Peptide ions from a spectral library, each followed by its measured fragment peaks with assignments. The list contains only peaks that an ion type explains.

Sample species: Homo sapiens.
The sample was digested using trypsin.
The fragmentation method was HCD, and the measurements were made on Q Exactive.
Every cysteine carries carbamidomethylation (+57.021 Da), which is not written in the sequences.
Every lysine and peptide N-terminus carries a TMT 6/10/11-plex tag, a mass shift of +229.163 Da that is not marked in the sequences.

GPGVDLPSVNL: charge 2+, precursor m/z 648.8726
952.530 : 8% "b8"
934.521 : 10% "b8-H2O"
924.536 : 3% "a8"
865.498 : 2% "b7"
768.446 : 31% "b6"
740.451 : 6% "a6"
655.362 : 100% "b5"
540.335 : 9% "b4"
512.339 : 6% "a4"
441.267 : 7% "b3"
398.204 : 2% "PSVN internal"
369.177 : 2% "PGVD internal"
328.185 : 2% "y3-NH3"
287.192 : 6% "b1"
284.160 : 3% "PSV internal"
266.150 : 6% "PSV-H2O internal"
246.145 : 6% "y2"
230.171 : 11% "cleaved tag"
229.118 : 9% "y2-NH3"
228.134 : 1% "y2-H2O"
214.119 : 2% "VN internal"
187.108 : 6% "SV internal"
185.092 : 8% "PS internal"
169.097 : 2% "SV-H2O internal"
167.082 : 11% "PS-H2O internal"
157.097 : 4% "GV internal"
Certainty: high